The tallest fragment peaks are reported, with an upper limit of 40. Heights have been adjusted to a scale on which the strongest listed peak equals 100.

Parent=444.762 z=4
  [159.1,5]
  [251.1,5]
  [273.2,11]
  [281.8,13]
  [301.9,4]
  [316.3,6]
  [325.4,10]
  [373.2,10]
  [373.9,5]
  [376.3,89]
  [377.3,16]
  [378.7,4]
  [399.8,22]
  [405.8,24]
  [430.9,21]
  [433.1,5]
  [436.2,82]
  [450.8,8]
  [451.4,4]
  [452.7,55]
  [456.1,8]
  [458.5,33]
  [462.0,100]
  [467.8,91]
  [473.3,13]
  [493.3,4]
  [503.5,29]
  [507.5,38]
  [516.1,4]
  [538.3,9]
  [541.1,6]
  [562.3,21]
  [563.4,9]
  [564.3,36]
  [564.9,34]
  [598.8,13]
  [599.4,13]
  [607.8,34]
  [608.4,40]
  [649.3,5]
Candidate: (tmt)-HIYLSGINSWK(tmt)
Confidence: very strong
Calculated monoisotopic mass: 1775.0136 Da
Bonds covered: 6 of 10
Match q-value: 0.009
From protein: Carnitine O-palmitoyltransferase 1, muscle isoform (Cpt1b, Q924X2)
Residues: 30-40
Taxon: Mus musculus
Order not fixed by the main ion series: H1-L4, S5-G6
Peak labels:
mz,ion
159.1,imm. W
281.8,y2^2
325.4,y3^2
376.3,y1
377.3,y1 iso1
378.7,b4^2
450.8,b6^2
507.5,b7^2
562.3,y2
563.4,y2 iso1
564.3,b8^2
598.8,b9-H2O^2
607.8,b9^2
649.3,y3

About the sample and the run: Source organism: Mus musculus. The proteins were cleaved with trypsin. MS2 spectra: CID, acquired on LTQ Orbitrap Velos. MS2 resolution: low (0.5 m/z tolerance).